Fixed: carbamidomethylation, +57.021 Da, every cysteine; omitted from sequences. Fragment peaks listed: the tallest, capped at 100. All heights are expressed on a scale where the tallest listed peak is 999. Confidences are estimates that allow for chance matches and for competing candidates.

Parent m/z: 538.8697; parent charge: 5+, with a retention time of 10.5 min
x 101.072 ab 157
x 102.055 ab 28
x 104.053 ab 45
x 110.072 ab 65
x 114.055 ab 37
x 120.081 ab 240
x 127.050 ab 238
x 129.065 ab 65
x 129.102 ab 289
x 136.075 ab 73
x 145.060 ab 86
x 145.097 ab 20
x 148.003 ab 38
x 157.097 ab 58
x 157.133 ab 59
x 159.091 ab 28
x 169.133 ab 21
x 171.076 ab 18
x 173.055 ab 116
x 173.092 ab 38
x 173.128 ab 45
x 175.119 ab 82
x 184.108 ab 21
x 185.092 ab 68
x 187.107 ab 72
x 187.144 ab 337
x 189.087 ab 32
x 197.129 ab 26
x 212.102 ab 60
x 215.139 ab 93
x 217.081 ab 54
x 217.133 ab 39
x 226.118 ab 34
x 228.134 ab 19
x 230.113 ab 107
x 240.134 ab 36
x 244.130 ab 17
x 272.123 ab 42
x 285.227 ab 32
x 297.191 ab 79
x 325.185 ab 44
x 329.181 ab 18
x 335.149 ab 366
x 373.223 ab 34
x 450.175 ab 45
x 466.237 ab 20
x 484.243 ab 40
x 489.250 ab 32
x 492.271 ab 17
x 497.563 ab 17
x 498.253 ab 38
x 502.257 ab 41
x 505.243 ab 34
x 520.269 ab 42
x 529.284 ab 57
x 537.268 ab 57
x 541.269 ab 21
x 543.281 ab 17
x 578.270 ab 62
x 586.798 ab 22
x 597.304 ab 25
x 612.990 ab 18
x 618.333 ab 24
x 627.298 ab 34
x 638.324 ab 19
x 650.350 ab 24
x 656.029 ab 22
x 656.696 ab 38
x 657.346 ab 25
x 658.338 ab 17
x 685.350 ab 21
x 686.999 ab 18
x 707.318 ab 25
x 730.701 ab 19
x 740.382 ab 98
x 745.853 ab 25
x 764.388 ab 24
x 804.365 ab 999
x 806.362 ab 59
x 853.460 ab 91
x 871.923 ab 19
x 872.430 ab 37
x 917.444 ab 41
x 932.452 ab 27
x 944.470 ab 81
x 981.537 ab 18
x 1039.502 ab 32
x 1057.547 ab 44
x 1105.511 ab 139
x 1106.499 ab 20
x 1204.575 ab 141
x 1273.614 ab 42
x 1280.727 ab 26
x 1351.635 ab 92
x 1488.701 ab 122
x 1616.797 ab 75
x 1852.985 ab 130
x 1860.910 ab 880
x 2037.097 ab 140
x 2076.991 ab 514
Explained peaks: 175.119 [y1 +R], 335.149 [y2 +C], 450.175 [y3 +D], 578.270 [y4 +K], 707.318 [y5 +E], 804.365 [y6 +P], 917.444 [y7 +L], 1105.511 [y9 +GM], 1204.575 [y10 +V], 1351.635 [y11 +F], 1488.701 [y12 +H], 1616.797 [y13 +K], 1860.910 [y15 +PF], 2076.991 [y17 +TD], 730.701 [y18+++ +I], 173.055 [b2 +GD], 272.123 [b3 +V], 217.081 [y3-NH3++], 145.060 [a2], 244.130 [a3], 101.072 [int. GA-CO], 129.065 [int. GA], 129.102 [int. VG-CO], 145.097 [int. AT-CO], 157.097 [int. VG], 173.092 [int. AT], 187.144 [int. TI-CO], 197.129 [int. TI-H2O], 212.102 [int. GAT-H2O], 215.139 [int. TI], 228.134 [int. VGA], 230.113 [int. GAT], 329.181 [int. VGAT], 373.223 [int. PFK], 657.346 [int. PFKHF], 102.055 [immonium E], 104.053 [immonium M], 110.072 [immonium H], 120.081 [immonium F]
Best candidate: GDVGATITDPFKHFVGMLPEKDCR (confidence 0.99)
Precursor mass error: +4.8 ppm
Matched intensity: 68%
Protein: Destrin (Dstn, Q9R0P5)
Position in protein: 58-81

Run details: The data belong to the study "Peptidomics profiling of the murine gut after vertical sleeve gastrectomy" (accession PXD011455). Sample species: Mus musculus. Conditions of this sample: extract: 80% acetonitrile supernatant, HLB solid phase extraction, reduced and alkylated peptides. The peptides went into the measurement without being digested by a protease. The instrument was Q Exactive.